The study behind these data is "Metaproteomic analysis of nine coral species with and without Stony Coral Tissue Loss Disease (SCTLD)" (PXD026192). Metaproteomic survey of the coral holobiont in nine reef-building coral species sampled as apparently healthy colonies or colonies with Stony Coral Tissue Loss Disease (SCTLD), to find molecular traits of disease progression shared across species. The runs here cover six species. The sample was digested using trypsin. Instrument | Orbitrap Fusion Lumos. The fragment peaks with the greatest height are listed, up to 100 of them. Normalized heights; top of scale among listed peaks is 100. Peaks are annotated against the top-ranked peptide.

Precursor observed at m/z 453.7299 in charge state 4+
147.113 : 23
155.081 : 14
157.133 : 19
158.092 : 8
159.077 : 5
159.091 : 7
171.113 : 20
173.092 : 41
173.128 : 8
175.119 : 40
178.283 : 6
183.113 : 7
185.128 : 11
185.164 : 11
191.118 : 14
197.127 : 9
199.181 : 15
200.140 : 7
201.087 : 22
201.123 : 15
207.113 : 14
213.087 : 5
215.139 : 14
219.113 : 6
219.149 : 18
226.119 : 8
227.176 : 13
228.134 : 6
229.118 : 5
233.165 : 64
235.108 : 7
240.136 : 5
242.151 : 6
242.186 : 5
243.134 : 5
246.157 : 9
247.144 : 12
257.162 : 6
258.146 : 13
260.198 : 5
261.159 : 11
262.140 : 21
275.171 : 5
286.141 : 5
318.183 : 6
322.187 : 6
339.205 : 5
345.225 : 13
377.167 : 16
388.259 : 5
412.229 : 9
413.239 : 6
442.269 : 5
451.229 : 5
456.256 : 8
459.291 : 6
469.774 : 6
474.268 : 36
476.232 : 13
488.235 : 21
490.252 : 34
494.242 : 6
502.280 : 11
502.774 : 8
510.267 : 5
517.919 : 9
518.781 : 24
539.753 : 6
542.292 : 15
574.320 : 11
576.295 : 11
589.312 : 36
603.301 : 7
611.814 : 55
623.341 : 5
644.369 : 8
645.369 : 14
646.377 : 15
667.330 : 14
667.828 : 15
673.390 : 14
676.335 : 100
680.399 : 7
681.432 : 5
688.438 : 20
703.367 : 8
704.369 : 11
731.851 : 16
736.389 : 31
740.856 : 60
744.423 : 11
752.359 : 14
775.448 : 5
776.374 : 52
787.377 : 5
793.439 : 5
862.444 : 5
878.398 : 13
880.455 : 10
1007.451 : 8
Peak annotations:
175.119	y1
246.157	y2
345.225	y3
474.268	y4
752.359	y6
880.455	y7
518.781	y8(2+)
576.295	y9(2+)
611.814	y10(2+)
676.335	y11(2+)
451.229	y11(3+)
740.856	y12(2+)
494.242	y12(3+)
776.374	y13(2+)
517.919	y13(3+)
261.159	b2
158.092	y1-NH3
456.256	y4-H2O
862.444	y7-H2O
510.267	y8-NH3(2+)
667.330	y11-H2O(2+)
667.828	y11-NH3(2+)
731.851	y12-H2O(2+)
603.301	b10-H2O(2+)
233.165	a2
157.133	internal LA-CO
171.113	internal VA
173.092	internal AE-CO
185.128	internal LA
201.087	internal AE
201.123	internal EV-CO
229.118	internal EV
Call: FLAEEADRKYDEVAR
Match probability: 99%
Modifications: none
Calculated mass: 1810.8850 Da
Precursor mass error: +3.0 ppm
Matched intensity: 50%
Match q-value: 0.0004
Measured neutral mass: 1810.890 Da
Order not shown by the fragments: F1-L2, Y10-D11